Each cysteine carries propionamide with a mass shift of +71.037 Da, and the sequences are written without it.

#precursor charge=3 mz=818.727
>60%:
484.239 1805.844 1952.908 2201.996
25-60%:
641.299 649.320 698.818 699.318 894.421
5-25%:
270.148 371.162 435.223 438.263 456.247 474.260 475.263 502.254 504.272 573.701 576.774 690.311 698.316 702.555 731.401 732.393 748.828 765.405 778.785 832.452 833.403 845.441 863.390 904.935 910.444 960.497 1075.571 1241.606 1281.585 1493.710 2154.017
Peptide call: DVSSLFPDVVNCM(ox)QTDNLELK
Certainty: high
Could also be: none found
Mods: oxidation on M13
Molecular formula: C104H168N26O38S2
Theoretical neutral mass: 2453.1454 Da
Matched intensity: 56%
Cleavages seen: 7 of 20
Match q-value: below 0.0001
Protein: AP-2 complex subunit beta (AP2B1, P63010)
Residues: 46-66
Precursor neutral mass: 2453.159 Da
Order taken from the database: D1-L5, P7-V10, C12-M13, D16-K21
Labelled peaks: 371.16 (b4-H2O), 435.22 (int(SSLF)), 474.26 (a5), 484.24 (b5-H2O), 502.25 (b5), 641.30 (y10 2+), 649.32 (b6), 698.32 (y11 2+), 699.32 (int(PDVVNC)), 731.40 (y6), 832.45 (y7), 894.42 (y15-H2O 2+), 960.50 (y8), 1281.59 (y10), 1805.84 (y15), 1952.91 (y16)

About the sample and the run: The sample material stems from Homo sapiens. Sample details: material: cerebral cortex; clinical group: Alzheimer disease; extract: sarkosyl-insoluble fraction. The protease used was trypsin. The mass spectrometer used for acquisition was timsTOF Pro.